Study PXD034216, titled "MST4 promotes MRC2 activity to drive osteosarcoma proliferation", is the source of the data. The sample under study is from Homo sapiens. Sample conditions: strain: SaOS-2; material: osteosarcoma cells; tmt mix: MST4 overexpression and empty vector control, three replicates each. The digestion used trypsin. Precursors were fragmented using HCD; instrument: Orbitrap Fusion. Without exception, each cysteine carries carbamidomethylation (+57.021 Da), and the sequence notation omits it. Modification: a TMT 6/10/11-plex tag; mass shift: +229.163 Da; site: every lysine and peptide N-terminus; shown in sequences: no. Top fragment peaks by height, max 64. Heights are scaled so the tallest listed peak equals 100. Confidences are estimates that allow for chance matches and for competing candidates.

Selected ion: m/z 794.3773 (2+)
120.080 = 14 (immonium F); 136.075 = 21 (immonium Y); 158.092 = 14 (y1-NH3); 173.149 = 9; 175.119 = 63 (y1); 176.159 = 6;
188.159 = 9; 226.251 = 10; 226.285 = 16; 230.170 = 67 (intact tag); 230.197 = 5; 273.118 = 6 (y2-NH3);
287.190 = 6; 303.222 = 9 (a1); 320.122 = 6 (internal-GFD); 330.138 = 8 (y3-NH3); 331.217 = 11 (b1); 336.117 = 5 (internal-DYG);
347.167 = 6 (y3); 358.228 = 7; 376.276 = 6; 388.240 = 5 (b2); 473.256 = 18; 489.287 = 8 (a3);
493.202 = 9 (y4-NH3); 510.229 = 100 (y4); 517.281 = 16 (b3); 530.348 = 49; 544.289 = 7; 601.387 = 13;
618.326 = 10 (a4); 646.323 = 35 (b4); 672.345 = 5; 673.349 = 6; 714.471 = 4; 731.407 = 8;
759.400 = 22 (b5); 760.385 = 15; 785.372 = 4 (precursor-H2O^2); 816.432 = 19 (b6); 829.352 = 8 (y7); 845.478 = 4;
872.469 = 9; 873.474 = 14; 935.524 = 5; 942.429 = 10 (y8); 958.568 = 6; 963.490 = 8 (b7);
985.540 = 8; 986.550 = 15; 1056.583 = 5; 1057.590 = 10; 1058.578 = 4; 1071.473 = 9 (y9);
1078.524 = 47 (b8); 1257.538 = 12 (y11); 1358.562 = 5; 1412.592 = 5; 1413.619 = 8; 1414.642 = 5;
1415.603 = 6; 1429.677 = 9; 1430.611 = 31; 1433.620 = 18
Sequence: TGEELGFDYGDR [0.99]
Monoisotopic mass: 1586.7416 Da; Protein: Histone-lysine N-methyltransferase EHMT2 (EHMT2, Q96KQ7); Position in protein: 1146-1157; Species: Homo sapiens; Order taken from the database: G10-D11